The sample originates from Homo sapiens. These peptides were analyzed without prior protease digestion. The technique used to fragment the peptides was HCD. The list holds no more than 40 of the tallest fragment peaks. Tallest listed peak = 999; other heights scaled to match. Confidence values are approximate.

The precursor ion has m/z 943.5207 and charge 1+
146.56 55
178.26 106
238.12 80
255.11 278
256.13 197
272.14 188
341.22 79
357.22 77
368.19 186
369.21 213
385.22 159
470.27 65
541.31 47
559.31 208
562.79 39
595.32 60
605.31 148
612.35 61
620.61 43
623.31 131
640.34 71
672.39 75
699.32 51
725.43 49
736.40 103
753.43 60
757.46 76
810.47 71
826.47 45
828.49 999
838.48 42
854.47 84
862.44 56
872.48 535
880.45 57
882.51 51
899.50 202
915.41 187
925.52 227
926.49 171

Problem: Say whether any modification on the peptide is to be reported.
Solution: No, none to report.

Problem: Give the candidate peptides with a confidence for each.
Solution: DRLPSALTA
Certainty: very high

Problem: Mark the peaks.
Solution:
559.31 y6+
672.39 y7+
828.49 y8+
272.14 b2+
385.22 b3+
640.34 b6+
753.43 b7+
854.47 b8+
623.31 b6-NH3+
736.40 b7-NH3+
357.22 a3+
612.35 a6+
826.47 a8+
925.52 precursor-H2O+
926.49 precursor-NH3+
238.12 int(PSA-H2O)
256.13 int(PSA)
369.21 int(LPSA)